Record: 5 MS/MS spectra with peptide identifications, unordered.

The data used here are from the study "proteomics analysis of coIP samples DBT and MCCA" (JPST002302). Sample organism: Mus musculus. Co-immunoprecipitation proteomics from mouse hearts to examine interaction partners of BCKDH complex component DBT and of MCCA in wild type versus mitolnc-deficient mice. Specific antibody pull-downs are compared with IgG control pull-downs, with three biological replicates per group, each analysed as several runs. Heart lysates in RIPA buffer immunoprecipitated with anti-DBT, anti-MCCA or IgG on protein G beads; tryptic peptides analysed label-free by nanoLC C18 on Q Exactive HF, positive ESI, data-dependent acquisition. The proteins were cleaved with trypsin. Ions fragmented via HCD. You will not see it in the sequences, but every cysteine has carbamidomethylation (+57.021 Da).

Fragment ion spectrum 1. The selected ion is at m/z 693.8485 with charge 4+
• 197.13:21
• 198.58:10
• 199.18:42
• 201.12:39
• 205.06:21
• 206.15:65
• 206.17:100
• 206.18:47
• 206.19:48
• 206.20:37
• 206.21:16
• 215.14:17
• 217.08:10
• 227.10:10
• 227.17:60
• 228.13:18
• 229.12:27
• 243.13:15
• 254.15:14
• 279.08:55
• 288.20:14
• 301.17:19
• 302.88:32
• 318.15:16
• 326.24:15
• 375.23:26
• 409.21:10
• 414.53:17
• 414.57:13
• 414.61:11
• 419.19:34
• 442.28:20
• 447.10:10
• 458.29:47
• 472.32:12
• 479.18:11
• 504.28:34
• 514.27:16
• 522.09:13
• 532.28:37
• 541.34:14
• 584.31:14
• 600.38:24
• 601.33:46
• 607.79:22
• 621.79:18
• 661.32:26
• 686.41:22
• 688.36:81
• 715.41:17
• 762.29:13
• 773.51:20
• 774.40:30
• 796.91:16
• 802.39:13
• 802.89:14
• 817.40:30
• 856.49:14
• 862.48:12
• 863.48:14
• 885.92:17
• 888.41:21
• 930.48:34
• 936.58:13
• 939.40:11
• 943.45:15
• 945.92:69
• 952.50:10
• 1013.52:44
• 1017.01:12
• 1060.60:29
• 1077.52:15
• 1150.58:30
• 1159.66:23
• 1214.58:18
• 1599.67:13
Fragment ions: y2 (288.20), y3 (375.23), y4 (504.28), y5 (601.33), y5^2 (301.17), y6 (688.36), y7 (817.40), y7^2 (409.21), y8 (930.48), y9 (1077.52), y10 (1214.58), y10^2 (607.79), y16^2 (943.45), b2 (215.14), b4 (419.19), b5 (532.28), b7 (774.40), y5-NH3 (584.31), y9-CH4SO (1013.52), y10-CH4SO (1150.58), b2-H2O (197.13), b3-H2O (254.15), b5-H2O (514.27), internal GM[Oxidation]L (318.15)
Best candidate: ITGM[Oxidation]LLEIDNSELLHM[Oxidation]LESPESLR
Chance of being right: 99%
Could also be: none in contention
Theoretical neutral mass: 2771.3721 Da | Precursor neutral mass: 2771.365 Da | Order taken from the database: I1-T2, G3-M4, L6-E7, D9-L14, L23-R24

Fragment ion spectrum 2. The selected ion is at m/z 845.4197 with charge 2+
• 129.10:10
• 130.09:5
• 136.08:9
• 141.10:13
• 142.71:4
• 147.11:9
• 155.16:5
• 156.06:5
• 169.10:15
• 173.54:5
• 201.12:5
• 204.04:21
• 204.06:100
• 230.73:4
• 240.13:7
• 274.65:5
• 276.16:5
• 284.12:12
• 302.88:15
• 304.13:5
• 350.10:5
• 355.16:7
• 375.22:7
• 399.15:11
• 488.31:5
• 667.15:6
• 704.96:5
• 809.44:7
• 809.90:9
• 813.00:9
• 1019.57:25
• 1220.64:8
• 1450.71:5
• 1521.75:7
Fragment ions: y1 (147.11), y2 (276.16), y3 (375.22), y4 (488.31), y7 (809.44), y9 (1019.57), y12 (1220.64), y14 (1450.71), y15 (1521.75), y16^2 (809.90), b2 (169.10), b3 (240.13), b4 (355.16), y1-H2O (129.10), y1-NH3 (130.09), a2 (141.10), internal PAD (284.12), internal PADD (399.15), imm Y (136.08)
Best candidate: APADDGGSPITGYLVEK
Chance of being right: 99%
Could also be: none in contention
Theoretical neutral mass: 1688.8257 Da | Precursor neutral mass: 1688.825 Da | Order taken from the database: G6-S8, P9-I10, T11-Y13

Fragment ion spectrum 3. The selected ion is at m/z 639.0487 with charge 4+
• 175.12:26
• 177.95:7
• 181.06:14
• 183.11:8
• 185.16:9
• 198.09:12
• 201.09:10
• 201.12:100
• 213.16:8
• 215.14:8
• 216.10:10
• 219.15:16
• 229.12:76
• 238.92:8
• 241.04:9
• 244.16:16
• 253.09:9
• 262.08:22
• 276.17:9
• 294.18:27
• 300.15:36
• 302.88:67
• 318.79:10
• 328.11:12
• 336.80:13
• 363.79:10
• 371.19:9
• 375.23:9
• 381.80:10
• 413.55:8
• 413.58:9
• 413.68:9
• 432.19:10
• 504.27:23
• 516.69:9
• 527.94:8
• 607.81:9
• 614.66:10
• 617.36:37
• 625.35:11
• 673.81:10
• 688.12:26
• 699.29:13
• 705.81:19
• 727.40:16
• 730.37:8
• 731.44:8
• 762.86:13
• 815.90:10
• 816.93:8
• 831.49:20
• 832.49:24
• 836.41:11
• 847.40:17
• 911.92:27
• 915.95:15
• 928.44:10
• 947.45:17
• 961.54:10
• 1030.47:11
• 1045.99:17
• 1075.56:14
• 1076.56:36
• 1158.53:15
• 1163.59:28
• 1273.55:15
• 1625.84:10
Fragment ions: y2 (294.18), y5 (699.29), y7 (928.44), y9 (1158.53), y10 (1273.55), y11^2 (705.81), y14^2 (847.40), y15^2 (911.92), y16^2 (947.45), b2 (229.12), b3 (300.15), y2-H2O (276.17), a2 (201.12), internal AEGI (371.19), internal AVNM[Oxidation] (432.19)
Best candidate: VEAVNM[Oxidation]AEGIIHDTETKM[Oxidation]EEFK
Chance of being right: 99%
Could also be: none in contention
Theoretical neutral mass: 2552.1775 Da | Precursor neutral mass: 2552.166 Da | Order taken from the database: V1-E2, V4-M6, G9-I11, T14-E15, T16-K17, M18-E20, F21-K22

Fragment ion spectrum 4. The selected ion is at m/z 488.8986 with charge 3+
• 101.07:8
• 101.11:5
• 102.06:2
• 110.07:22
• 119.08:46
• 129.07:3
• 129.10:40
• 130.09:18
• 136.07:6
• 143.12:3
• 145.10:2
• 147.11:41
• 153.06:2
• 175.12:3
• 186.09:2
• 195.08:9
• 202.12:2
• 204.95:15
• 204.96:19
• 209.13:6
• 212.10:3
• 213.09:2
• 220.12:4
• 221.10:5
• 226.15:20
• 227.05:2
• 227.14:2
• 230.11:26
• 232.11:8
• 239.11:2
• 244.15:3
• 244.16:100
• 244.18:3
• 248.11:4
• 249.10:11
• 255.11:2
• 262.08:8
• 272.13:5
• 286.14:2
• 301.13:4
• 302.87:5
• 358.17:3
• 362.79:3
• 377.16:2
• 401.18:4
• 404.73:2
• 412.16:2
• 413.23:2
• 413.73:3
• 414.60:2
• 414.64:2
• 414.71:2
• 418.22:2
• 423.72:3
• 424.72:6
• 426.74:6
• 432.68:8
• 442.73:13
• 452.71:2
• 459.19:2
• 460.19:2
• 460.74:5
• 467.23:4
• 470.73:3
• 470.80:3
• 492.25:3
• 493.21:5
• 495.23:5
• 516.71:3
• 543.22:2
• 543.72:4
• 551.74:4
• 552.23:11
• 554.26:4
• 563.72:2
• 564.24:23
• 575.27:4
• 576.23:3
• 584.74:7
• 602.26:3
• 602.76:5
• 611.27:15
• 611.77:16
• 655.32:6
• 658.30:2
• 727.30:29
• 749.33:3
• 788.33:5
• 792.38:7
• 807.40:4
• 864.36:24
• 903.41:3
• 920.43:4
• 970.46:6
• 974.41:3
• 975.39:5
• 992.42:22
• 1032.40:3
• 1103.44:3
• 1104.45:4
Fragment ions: y1 (147.11), y2 (244.16), y6 (807.40), y7 (970.46), y8^2 (554.26), b2 (230.11), b3 (358.17), b4 (495.23), b5 (658.30), b9^2 (611.27), y1-H2O (129.10), y1-NH3 (130.09), y2-H2O (226.15), y2-NH3 (227.14), b2-H2O (212.10), b2-NH3 (213.09), b4-H2O^2 (239.11), b9-H2O^2 (602.26), b9-NH3^2 (602.76), a2 (202.12), a4 (467.23), internal ERD (401.18), imm Q (101.07), imm K (101.11), imm E (102.06), imm H (110.07), imm Y (136.07), b9^2 13C (611.77)
Best candidate: TQQHYYERDPK
Chance of being right: 99%
Could also be: none in contention
Theoretical neutral mass: 1463.6793 Da | Precursor neutral mass: 1463.674 Da | Order taken from the database: T1-Q2, Y6-D9
Another precursor seems to contribute: TCVADESHAGCEK/3 at m/z 488.53, with b2 (262.08), y4 (493.21), y5 (564.24), y7 (788.33), y9 (1032.40), y10 (1103.44)

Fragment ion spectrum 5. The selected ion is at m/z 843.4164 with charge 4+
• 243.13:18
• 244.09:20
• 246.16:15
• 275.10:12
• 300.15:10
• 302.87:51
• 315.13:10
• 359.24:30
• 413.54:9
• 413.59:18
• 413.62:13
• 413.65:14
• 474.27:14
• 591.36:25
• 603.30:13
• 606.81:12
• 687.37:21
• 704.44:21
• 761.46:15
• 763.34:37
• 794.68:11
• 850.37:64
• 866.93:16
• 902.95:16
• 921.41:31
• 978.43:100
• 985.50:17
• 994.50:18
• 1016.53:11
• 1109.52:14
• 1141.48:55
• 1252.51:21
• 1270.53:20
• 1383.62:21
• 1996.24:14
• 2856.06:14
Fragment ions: y2 (246.16), y3 (359.24), y4 (474.27), y5 (603.30), y6 (763.34), y7 (850.37), y8 (921.41), y9 (978.43), y10 (1141.48), y11 (1270.53), y12 (1383.62), b6 (591.36), b7 (704.44), b8 (761.46), b18^2 (866.93), b21^2 (994.50), y11-H2O (1252.51), b21-H2O^2 (985.50), internal LE (243.13), internal NE (244.09), internal DIA (300.15), internal NEA (315.13)
Best candidate: VLGAHILGPGAGEM[Oxidation]VNEAALALEYGASCEDIAR
Chance of being right: 90%
Could also be: none in contention
Theoretical neutral mass: 3369.6333 Da | Precursor neutral mass: 3369.636 Da | Order taken from the database: V1-I6, P9-A18, A19-A21, A32-R33